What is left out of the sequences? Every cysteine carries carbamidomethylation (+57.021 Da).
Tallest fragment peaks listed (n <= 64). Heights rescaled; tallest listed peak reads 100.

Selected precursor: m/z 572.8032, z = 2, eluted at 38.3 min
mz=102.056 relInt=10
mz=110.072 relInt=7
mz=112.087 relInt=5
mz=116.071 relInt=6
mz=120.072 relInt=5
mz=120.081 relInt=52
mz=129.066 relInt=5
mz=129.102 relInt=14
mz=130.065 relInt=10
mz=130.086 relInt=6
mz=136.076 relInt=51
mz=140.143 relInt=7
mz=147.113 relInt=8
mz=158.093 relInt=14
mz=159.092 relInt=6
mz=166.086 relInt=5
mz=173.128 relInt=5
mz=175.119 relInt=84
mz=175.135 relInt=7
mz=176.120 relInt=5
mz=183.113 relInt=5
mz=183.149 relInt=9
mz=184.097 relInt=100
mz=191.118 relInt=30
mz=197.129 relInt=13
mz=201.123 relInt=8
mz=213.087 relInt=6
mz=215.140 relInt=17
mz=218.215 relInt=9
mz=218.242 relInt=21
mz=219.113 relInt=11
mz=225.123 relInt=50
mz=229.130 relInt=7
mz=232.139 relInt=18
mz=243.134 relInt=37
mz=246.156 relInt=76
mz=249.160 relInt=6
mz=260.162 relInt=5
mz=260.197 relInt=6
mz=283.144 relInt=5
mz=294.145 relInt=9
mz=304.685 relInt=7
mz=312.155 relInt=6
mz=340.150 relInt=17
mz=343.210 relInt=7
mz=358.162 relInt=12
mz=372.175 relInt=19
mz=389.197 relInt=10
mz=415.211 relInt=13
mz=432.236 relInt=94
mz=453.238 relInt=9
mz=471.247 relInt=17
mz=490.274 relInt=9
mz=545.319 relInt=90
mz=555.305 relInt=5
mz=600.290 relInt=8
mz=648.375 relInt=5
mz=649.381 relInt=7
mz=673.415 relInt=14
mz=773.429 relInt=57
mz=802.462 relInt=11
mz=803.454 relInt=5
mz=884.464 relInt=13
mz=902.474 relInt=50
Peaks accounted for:
ion	m/z
y1 +R	175.119
y2 +A	246.156
y3 +W	432.236
y4 +I	545.319
y5 +K[+100.0160]	773.429
y6 +E	902.474
b2 +[+42.0106]-SI	243.134
b3 +E	372.175
b4 +K[+100.0160]	600.290
y1-NH3	158.093
y2-NH3	229.130
y3-NH3	415.211
y6-H2O	884.464
b2-H2O	225.123
a1	102.056
a2	215.140
internal-EK[+100.0160]-H2O	340.150
internal-EK[+100.0160]	358.162
internal-IEK[+100.0160]-H2O	453.238
internal-IEK[+100.0160]	471.247
imm R-NH3	112.087
imm W	159.092
y1 iso1	176.120
Sequence: [+42.0106]-SIEK[+100.0160]IWAR
Certainty: very high, 99%
Not ruled out: n/a
Mass error: -0.5 ppm
Intensity explained: 57%
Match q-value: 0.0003
Species: Mus musculus
Order not fixed by the main ion series: S1-I2

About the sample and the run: Organism(s): Mus musculus. Brain tissue lysed in urea buffer with nicotinamide and trichostatin A, trypsin-digested, succinyllysine peptides enriched with antibody beads, C18 ZipTip desalting; EASY-nLC 1200 reverse-phase gradient, Q Exactive HF(-X) data-dependent HCD, label-free quantification. Sample conditions: strain: C57BL/6; material: brain tissue; treatment: sham (saline injection); time: 3 days after surgery; extract: succinyllysine-enriched peptides. Proteolysis: trypsin. Measured on Q Exactive HF (HCD).